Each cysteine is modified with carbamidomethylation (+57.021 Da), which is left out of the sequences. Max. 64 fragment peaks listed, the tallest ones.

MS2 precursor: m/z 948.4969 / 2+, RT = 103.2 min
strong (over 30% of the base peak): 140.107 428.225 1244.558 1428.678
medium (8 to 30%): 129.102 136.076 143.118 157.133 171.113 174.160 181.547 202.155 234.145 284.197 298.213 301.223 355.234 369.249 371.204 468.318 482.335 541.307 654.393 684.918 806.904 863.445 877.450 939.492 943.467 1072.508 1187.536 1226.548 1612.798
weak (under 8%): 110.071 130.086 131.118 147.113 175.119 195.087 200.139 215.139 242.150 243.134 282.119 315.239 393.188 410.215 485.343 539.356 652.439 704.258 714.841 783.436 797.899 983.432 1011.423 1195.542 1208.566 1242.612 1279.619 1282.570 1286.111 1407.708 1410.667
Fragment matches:
- 110.071: immonium H
- 129.102: y1-H2O
- 130.086: y1-NH3
- 143.118: a2
- 147.113: y1
- 171.113: b2
- 195.087: internal GH
- 215.139: internal EL-CO
- 234.145: y2
- 242.150: internal K[Propionyl]G
- 243.134: internal EL
- 282.119: internal GHS
- 284.197: b3
- 298.213: internal LK[Propionyl]
- 369.249: internal K[Propionyl]K[Propionyl]
- 371.204: y3
- 410.215: y4-H2O
- 428.225: y4
- 468.318: b4
- 482.335: internal LK[Propionyl]K[Propionyl]
- 539.356: internal LK[Propionyl]K[Propionyl]G
- 541.307: y5
- 652.439: b5
- 654.393: y6
- 714.841: y12²⁺
- 783.436: y7
- 797.899: y13-H2O²⁺
- 806.904: y13²⁺
- 863.445: y14²⁺
- 939.492: p-H2O²⁺
- 943.467: y8
- 1072.508: y9
- 1187.536: y10
- 1226.548: y11-H2O
- 1242.612: b10
- 1244.558: y11
- 1410.667: y12-H2O
- 1428.678: y12
- 1612.798: y13
Top candidate: GILK[Propionyl]K[Propionyl]GDECELLGHSK
How sure: 90%
Error: -1.6 ppm
Cleavages seen: 14 of 15
Protein's organism: Homo sapiens
Order taken from the database: G1-I2

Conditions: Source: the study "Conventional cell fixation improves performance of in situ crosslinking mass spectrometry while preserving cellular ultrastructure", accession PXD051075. Species in the dataset: Escherichia coli and Homo sapiens. The sample: strain: A549; material: cells; treatment: no fixation; dose: 1 mM labeling reagent; time: 30 min labeling; medium: Ham's F-12K with 10% FBS. Digested with trypsin. How were the spectra acquired? On Orbitrap Eclipse, using HCD.